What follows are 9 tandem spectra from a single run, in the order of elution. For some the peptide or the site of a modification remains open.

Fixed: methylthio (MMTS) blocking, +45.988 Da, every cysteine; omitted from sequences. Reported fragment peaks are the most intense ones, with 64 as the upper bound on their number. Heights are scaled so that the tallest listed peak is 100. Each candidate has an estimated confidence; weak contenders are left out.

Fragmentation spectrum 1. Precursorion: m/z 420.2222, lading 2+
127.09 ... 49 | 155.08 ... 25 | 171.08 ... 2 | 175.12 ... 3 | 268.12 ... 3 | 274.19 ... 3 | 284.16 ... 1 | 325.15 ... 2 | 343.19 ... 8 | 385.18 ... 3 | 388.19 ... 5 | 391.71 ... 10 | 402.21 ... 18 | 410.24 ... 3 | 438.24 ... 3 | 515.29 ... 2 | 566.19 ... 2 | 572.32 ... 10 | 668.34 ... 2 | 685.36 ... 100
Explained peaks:
ion	m/z
a2	127.09
b2	155.08
y1	175.12
y5²⁺	343.19
y6²⁺	391.71
y5-NH3	668.34
y5	685.36
Proposed sequence: GPIFYSR - 35% or something else - 65%

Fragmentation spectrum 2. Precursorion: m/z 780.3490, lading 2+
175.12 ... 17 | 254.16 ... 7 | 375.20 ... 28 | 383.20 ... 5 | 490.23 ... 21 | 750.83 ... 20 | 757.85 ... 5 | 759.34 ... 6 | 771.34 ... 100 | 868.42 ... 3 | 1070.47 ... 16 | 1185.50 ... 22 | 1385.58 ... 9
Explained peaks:
ion	m/z
y1	175.12
b2	254.16
y3	375.20
b3	383.20
y4	490.23
precursor-H2O²⁺	771.34
b7	868.42
b9	1070.47
b10	1185.50
b12	1385.58
Proposed sequence: RPENEELSDDAER - 95%

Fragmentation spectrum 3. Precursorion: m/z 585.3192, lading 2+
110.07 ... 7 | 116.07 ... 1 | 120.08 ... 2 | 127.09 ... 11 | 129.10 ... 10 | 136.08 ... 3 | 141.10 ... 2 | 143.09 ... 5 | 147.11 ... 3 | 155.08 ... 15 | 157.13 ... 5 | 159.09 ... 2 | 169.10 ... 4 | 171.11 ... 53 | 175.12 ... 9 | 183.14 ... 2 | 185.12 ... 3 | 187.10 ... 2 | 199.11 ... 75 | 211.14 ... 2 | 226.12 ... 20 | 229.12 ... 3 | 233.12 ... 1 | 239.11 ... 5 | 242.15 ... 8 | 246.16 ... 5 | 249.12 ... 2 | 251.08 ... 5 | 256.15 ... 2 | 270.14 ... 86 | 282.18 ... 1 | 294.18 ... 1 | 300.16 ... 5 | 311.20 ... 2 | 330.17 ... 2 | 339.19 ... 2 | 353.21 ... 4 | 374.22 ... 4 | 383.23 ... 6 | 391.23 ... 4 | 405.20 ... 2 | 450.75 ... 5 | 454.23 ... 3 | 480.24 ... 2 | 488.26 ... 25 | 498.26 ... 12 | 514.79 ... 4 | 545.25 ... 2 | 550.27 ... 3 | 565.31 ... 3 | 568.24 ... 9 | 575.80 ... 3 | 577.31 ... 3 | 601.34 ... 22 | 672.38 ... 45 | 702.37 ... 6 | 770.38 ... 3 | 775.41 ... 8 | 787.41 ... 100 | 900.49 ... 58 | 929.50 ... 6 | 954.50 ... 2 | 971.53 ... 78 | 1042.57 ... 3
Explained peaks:
ion	m/z
internal GP-CO	127.09
internal GP	155.08
a2	171.11
y1	175.12
b2	199.11
a3	242.15
b3	270.14
internal PAL	282.18
b4	383.23
y10²⁺	450.75
y9-NH3	770.38
y9	787.41
y10	900.49
y11-NH3	954.50
y11	971.53
Proposed sequence: TPALGGSGGPSLR - 35% or something else - 65%

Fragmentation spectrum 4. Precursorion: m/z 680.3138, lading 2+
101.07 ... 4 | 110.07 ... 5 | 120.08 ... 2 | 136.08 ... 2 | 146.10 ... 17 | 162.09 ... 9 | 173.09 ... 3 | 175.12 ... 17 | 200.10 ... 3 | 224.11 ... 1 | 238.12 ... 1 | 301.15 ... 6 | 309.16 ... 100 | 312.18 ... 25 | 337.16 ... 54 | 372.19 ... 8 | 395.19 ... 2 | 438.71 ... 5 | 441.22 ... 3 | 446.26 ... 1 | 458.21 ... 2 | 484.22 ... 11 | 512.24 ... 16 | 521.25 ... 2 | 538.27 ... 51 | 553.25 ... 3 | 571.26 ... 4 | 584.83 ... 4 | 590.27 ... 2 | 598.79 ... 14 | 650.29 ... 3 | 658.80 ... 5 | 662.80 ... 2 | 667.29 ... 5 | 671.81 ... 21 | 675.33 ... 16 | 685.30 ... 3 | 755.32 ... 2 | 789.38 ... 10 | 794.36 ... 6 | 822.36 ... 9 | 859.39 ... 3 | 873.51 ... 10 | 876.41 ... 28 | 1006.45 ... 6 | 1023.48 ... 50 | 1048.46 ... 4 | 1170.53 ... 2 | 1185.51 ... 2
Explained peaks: none
Proposed sequence: no peptide assigned

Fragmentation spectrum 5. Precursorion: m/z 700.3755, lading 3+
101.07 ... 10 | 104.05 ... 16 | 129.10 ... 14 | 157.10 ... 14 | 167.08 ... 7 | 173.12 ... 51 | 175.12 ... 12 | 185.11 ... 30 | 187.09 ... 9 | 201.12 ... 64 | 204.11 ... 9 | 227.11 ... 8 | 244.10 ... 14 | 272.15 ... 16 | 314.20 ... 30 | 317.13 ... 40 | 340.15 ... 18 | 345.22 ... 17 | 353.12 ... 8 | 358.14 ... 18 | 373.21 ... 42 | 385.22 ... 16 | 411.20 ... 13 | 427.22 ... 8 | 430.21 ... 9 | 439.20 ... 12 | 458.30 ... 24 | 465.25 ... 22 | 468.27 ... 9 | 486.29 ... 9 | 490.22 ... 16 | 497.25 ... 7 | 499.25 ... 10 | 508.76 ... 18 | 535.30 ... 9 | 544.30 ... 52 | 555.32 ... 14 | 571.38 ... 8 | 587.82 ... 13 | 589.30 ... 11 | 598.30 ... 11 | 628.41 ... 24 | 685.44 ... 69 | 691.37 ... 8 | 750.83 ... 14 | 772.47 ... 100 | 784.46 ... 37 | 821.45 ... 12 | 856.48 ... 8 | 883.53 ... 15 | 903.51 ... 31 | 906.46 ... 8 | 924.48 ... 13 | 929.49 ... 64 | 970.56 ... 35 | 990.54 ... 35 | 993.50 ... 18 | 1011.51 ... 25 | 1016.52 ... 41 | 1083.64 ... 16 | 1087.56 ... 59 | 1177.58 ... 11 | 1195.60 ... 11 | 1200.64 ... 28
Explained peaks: none
Proposed sequence: unassigned

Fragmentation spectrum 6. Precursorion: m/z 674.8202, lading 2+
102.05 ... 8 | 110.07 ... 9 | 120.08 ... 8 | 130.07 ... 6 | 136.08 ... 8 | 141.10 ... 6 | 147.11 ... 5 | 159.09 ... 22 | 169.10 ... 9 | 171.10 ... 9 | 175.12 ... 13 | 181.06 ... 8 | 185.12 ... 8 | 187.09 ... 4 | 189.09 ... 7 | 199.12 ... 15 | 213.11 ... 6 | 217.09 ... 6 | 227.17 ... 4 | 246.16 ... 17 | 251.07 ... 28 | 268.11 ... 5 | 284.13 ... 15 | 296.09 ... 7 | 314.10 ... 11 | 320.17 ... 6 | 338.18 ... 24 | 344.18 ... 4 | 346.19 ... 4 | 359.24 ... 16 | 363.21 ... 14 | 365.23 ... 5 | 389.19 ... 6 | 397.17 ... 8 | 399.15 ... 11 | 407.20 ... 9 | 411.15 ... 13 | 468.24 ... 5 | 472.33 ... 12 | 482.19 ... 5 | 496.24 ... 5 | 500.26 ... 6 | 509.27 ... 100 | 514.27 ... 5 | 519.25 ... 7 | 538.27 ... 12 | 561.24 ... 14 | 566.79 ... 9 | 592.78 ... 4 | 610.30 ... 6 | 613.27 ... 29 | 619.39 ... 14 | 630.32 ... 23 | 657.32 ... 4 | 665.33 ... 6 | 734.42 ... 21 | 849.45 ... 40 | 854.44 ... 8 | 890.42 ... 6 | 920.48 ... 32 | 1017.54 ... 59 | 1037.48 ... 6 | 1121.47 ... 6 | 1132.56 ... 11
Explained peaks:
ion	m/z
a1	102.05
immonium F	120.08
internal PA	169.10
y1	175.12
a2	189.09
internal LI	227.17
y2	246.16
b3-H2O	314.10
y3	359.24
internal DPAD	399.15
b4-H2O	411.15
y4	472.33
b5-H2O	482.19
y9²⁺	509.27
y10²⁺	566.79
y11²⁺	610.30
y5	619.39
y6	734.42
y7	849.45
y8	920.48
y9	1017.54
y10	1132.56
Proposed sequence: ESDPADDFLIAR - 99%

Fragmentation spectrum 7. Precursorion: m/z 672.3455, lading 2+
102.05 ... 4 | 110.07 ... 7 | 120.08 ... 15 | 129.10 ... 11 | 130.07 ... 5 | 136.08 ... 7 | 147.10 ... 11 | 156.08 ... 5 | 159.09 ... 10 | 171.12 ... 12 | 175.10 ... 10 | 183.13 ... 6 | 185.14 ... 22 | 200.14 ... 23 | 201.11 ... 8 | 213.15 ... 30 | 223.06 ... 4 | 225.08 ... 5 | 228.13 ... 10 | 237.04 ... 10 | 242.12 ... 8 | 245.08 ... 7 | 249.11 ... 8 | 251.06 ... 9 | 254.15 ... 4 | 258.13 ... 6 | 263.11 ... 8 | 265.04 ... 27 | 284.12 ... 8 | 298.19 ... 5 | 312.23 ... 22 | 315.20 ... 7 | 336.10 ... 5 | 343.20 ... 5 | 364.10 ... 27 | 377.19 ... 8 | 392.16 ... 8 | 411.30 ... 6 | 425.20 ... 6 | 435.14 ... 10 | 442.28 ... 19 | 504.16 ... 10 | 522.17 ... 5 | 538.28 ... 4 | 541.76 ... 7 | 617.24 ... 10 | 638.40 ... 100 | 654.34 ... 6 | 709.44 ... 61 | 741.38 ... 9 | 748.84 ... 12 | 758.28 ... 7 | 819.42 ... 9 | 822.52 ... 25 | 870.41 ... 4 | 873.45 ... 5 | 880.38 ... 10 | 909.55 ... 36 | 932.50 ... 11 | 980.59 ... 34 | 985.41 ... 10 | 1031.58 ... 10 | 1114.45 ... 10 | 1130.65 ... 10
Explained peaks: none
Proposed sequence: none found

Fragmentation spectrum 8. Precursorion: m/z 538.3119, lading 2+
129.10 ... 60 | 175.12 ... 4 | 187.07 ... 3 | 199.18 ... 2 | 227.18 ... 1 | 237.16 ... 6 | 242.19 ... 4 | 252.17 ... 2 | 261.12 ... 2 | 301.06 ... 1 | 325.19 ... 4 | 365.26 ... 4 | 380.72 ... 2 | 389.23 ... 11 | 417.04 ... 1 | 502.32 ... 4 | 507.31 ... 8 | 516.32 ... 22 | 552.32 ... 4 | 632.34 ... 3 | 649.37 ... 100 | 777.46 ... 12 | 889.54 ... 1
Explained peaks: none
Proposed sequence: unknown

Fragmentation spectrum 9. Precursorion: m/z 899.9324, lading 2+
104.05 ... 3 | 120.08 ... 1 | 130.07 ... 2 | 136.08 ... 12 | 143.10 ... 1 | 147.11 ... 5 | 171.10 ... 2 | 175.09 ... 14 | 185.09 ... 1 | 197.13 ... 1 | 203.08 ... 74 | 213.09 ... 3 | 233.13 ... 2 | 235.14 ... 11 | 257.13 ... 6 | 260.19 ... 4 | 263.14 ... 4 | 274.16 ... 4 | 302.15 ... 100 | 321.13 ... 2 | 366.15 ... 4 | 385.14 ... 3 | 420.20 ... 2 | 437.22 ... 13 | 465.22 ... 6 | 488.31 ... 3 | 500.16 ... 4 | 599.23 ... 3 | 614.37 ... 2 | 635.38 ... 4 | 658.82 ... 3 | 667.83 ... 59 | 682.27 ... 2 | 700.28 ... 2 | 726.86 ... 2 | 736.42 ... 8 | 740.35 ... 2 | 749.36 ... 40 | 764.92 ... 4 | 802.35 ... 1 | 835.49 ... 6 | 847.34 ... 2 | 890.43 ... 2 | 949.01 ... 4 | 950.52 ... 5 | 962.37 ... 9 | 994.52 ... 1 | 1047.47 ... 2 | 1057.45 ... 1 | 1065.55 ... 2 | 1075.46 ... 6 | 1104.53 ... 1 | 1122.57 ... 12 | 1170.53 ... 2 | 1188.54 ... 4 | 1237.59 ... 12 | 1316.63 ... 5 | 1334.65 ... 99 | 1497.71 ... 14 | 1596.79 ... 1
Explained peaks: none
Proposed sequence: unknown

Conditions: Source species: Heligmosomoides polygyrus bakeri. The study compares the excretory-secretory proteins of Heligmosomoides polygyrus bakeri fourth-stage larvae, males and females, that developed in mice with dextran sulphate sodium-induced colitis or in untreated control mice. Larvae were collected six days after infection, cultured by sex, and their secreted proteins identified by LC-MS/MS. The sample: material: excretory-secretory products; time: L4 stage (6 days post infection). Proteolytic enzyme: trypsin. MS/MS acquired on LTQ Orbitrap Elite.